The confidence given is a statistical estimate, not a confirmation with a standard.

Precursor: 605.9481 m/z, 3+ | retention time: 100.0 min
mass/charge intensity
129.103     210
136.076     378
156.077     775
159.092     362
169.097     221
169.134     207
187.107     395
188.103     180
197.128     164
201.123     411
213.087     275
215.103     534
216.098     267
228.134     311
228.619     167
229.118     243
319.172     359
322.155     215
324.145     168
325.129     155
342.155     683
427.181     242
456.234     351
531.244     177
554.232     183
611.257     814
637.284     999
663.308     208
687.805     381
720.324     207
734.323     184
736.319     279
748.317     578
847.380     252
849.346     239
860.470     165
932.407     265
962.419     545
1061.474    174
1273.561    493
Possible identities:
1. VDINTPDVDVHGPDWH, probability 99%
Molecular formula: C80H114N22O27; Calculated mass: 1814.8224 Da; Precursor mass error: +0.1 ppm; Explained intensity: 74%; Cleavages seen: 11 of 15; Taxon: Homo sapiens; Precursor neutral mass: 1814.822 Da; Order not shown by the fragments: V1-D2, I3-N4, P6-D7, P13-D14
Fragment assignments:
y1	156.077
y2	342.155
y4	554.232
y5	611.257
y6	748.317
y7	847.380
y8	962.419
y9	1061.474
y9++	531.244
y11	1273.561
y11++	637.284
y12++	687.805
b2	215.103
y2-H2O	324.145
y13-NH3++	736.319
a2	187.107
internal NT-CO	188.103
internal DI-CO	201.123
internal PD	213.087
internal NT	216.098
internal IN	228.134
internal DI	229.118
internal PDVD	427.181
internal PDVDVH	663.308
W immonium	159.092

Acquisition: Taxonomy: Homo sapiens. Sample conditions: strain: LoVo. Fragmentation: HCD.